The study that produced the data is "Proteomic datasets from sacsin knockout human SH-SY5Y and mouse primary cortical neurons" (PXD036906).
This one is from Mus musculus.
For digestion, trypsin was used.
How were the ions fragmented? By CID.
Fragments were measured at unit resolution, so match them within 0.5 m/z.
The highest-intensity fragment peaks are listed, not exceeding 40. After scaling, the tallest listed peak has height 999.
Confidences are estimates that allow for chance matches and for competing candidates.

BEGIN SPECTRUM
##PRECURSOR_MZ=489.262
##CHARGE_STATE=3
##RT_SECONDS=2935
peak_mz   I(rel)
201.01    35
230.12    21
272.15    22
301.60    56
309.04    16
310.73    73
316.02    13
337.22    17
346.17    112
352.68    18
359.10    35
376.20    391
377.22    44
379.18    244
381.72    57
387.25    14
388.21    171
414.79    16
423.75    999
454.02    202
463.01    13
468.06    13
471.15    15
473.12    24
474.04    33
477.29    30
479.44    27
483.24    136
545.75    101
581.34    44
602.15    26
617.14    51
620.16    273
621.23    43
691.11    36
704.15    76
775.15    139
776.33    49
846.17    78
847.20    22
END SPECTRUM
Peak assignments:
| m/z | ion |
|---|---|
| 310.73 | y3++ |
| 346.17 | y4++ |
| 359.10 | y1-NH3 |
| 376.20 | y1 |
| 377.22 | y1 M+1 |
| 379.18 | b5-H2O++ |
| 381.72 | y5++ |
| 388.21 | b5++ |
| 423.75 | b6++ |
| 474.04 | y2-NH3 |
| 483.24 | precursor-H2O+++ |
| 545.75 | b8++ |
| 602.15 | y3-H2O |
| 617.14 | b3 |
| 620.16 | y3 |
| 621.23 | y3 M+1 |
| 691.11 | y4 |
| 704.15 | b4 |
| 775.15 | b5 |
| 776.33 | b5 M+1 |
| 846.17 | b6 |
| 847.20 | b6 M+1 |
Peptide: (+229.16)-NC(+57.02)LSAAEDK(+229.16)
Confidence in the match: 0.99
Calculated monoisotopic mass: 1464.7648 Da | Species: Mus musculus | Neutral mass: 1464.764 Da | Residues whose order the peaks leave open: N1-L3, E7-D8